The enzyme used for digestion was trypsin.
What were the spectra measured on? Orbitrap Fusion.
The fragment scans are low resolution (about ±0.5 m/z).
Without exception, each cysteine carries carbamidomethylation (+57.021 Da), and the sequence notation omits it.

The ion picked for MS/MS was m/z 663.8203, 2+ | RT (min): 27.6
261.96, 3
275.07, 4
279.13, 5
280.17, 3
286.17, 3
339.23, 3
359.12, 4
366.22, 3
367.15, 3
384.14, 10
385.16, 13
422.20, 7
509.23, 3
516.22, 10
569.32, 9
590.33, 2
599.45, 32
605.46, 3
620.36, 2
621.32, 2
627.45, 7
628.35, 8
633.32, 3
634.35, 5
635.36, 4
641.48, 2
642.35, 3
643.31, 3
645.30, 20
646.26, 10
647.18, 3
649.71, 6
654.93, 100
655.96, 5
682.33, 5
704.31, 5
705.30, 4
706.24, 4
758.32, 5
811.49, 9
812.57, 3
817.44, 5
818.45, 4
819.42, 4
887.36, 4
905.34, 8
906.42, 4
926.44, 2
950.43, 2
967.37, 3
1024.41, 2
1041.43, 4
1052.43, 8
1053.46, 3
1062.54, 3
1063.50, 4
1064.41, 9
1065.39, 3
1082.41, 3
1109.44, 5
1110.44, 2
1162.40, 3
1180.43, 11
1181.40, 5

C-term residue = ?
K = lysine.

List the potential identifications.
ERDDEIFFGAK
Match probability: 0.99
Other contenders: none in contention

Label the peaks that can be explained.
654.93,precursor-H2O++
599.45,y10++
645.30,b5
1180.43,b10
646.26,b5 isotope
384.14,b3-NH3
516.22,b4
569.32,y5
811.49,y7
905.34,b7
1052.43,b8
422.20,y4
1109.44,b9
682.33,y6
758.32,b6
1181.40,b10 isotope
887.36,b7-H2O
275.07,y3
1041.43,y9
906.42,b7 isotope
286.17,b2
1053.46,b8 isotope
812.57,y7 isotope
1162.40,b10-H2O
926.44,y8
1110.44,b9 isotope

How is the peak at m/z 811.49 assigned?
mz=811.49; ion=y7; description=the last 7 residues (EIFFGAK), charge 1+